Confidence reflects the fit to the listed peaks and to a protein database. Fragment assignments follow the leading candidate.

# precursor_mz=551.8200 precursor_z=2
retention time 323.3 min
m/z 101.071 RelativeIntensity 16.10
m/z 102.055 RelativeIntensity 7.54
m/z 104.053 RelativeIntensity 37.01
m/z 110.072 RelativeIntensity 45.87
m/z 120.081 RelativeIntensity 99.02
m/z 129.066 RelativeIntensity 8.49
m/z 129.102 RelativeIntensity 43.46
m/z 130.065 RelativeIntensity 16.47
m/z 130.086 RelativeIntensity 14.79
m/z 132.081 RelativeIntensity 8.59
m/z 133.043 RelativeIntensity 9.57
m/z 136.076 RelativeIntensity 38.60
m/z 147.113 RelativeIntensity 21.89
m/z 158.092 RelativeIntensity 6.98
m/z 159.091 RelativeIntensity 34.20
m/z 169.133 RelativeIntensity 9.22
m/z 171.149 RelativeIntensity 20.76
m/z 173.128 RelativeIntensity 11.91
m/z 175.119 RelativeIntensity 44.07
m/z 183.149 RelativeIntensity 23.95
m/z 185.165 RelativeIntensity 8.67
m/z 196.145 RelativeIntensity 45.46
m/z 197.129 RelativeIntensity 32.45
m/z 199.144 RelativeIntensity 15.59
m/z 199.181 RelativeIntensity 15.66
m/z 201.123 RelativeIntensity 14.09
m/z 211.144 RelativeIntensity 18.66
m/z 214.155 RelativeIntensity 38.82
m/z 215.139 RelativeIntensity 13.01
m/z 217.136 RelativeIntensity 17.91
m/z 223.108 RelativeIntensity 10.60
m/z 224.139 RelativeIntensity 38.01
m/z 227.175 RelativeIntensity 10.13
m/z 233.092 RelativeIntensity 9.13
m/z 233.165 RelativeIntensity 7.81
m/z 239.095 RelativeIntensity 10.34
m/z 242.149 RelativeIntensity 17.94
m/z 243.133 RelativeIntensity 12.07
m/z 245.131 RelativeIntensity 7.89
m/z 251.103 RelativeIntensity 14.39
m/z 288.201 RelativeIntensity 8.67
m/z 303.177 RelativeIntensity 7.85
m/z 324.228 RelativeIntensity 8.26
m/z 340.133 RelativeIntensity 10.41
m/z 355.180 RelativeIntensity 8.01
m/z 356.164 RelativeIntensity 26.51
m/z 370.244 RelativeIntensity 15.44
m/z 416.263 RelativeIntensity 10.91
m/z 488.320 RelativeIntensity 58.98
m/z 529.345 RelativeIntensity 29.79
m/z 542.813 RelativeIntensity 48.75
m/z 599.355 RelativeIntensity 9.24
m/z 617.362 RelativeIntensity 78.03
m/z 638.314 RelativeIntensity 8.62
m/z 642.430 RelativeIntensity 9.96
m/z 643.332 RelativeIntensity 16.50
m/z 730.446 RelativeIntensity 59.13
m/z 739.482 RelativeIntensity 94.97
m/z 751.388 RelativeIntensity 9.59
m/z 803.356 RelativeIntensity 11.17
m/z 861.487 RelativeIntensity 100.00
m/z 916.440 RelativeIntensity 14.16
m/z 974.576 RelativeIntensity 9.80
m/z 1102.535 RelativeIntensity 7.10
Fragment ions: 175.119 is y1 +R | 288.201 is y2 +I | 488.320 is y4 +SI | 617.362 is y5 +E | 730.446 is y6 +L | 861.487 is y7 +M | 974.576 is y8 +L | 242.149 is b2 +QL | 158.092 is y1-NH3 | 599.355 is y5-H2O | 224.139 is b2-H2O | 355.180 is b3-H2O | 356.164 is b3-NH3 | 101.071 is a1 | 214.155 is a2 | 542.813 is prec-H2O^2 | 102.055 is imm(E) | 104.053 is imm(M)
Sequence: QLMLESIIR (prob. 99%)
Modifications: none; Precursor mass error: +3.5 ppm; Bond coverage: 7 of 8; Source protein: Maestro heat-like repeat-containing protein family member 2B (MROH2B, Q7Z745); Location: 1343-1351; Residues whose order the peaks leave open: S6-I7
Probably co-isolated: YSIPIILAGR, 2+, precursor 551.84. Ions: 251.103 is b2 | 303.177 is y3 | 416.263 is y4 | 529.345 is y5 | 642.430 is y6 | 739.482 is y7

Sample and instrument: Biological source: Homo sapiens. Recorded for this sample: material: ejaculated spermatozoa. Protease: trypsin. Fragmentation by HCD.